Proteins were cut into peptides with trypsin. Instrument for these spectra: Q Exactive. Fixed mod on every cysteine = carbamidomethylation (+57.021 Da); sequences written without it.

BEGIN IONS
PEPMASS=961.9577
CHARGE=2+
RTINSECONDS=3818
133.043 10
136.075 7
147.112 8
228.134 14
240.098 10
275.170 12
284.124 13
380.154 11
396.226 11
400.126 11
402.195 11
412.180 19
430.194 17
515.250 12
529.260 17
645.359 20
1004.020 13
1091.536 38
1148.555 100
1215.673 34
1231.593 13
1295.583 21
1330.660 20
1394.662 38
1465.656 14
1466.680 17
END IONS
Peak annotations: y(1) +K = 147.112, y(3) +GA = 275.170, y(6) +LQE = 645.359, y(10) = 1091.536, y(11) +G = 1148.555, y(12) +M(ox) = 1295.583, y(13) +V = 1394.662, b(5) = 430.194, b(6) +V = 529.260, y(5)-NH3 = 515.250, y(12)-CH4SO = 1231.593, y(13)-CH4SO = 1330.660, b(3)-H2O = 284.124, b(5)-H2O = 412.180, a(5) = 402.195, internal-VGA = 228.134, immonium Y = 136.075
Shortlist:
* DSVGAVVM(ox)GPYADLQEGAK [fairly high, 90%]
Molecular formula: C82H131N21O30S
Share of listed intensity explained: 75%
Backbone bonds with an ion: 8 of 18
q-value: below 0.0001
Residues whose order the peaks leave open: D1-A5, P10-D13, L14-E16, G17-A18